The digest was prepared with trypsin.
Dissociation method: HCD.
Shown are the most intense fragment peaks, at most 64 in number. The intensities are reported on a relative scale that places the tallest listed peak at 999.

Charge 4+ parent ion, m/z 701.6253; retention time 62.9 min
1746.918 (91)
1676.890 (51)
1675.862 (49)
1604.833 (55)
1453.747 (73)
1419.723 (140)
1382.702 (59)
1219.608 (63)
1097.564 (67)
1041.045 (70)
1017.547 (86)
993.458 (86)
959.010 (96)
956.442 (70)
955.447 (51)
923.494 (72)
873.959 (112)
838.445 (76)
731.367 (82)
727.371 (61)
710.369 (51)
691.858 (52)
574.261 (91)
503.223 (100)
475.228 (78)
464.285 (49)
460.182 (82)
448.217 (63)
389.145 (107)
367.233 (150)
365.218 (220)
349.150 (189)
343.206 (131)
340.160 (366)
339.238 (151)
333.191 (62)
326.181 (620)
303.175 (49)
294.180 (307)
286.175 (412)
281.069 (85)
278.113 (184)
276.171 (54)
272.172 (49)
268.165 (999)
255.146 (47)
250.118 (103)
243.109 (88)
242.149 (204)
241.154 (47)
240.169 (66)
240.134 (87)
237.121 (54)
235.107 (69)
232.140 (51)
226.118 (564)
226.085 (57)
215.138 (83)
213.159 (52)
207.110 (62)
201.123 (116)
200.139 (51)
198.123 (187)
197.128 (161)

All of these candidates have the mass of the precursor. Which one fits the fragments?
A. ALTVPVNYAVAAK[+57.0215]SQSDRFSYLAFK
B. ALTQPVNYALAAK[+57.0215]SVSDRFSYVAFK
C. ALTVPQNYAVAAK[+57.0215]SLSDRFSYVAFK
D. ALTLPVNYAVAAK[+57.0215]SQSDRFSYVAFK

Choice C (ALTVPQNYAVAAK[+57.0215]SLSDRFSYVAFK). How many b and y ions match? 3 for A, 9 for B, 16 for C and 6 for D.

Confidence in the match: highly likely, 90%
What each peak is: 268.165 is b3-H2O, 286.175 is b3, 340.160 is internal PQN, 294.180 is y2, 365.218 is y3, 242.149 is internal AVA, 349.150 is internal NYA, 367.233 is b4-H2O, 1419.723 is y12, 873.959 is y15(2+), 503.223 is internal PQNY, 959.010 is y17(2+), 574.261 is internal PQNYA, 1746.918 is y15, 1017.547 is y8, 838.445 is y14(2+), 923.494 is y16(2+), 1097.564 is y19(2+), 1219.608 is y10, 448.217 is internal NYAV, 1604.833 is y13, 276.171 is y2-H2O, 710.369 is y12(2+), 1675.862 is y14, 464.285 is y4